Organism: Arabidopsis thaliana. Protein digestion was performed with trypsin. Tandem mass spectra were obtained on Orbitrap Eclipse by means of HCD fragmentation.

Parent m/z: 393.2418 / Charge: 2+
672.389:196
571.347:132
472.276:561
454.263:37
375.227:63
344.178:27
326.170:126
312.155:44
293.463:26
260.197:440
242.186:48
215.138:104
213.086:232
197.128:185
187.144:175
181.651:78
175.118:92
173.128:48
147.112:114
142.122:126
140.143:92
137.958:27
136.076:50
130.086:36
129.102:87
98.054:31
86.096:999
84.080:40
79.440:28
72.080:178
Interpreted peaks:
ion	m/z
y_1	147.112
y_2	260.197
y_3	375.227
y_4	472.276
y_5	571.347
y_6	672.389
b_2	215.138
y_1-18	129.102
y_1-17	130.086
y_2-18	242.186
y_4-18	454.263
b_2-18	197.128
a_2	187.144
internal PD	213.086
internal VPD	312.155
internal PDL	326.170
Imm-V	72.080
Imm-K-17	84.080
Imm-L/I	86.096
Putative IDs:
* ITVPDLK (prob. 0.99)
Mods: none; Calculated mass: 784.4695 Da; Matched intensity: 86%; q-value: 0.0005; Source protein: Protein METHYLENE BLUE SENSITIVITY 2 (MBS2, Q9FFD8); Residues: 54-60; Order taken from the database: none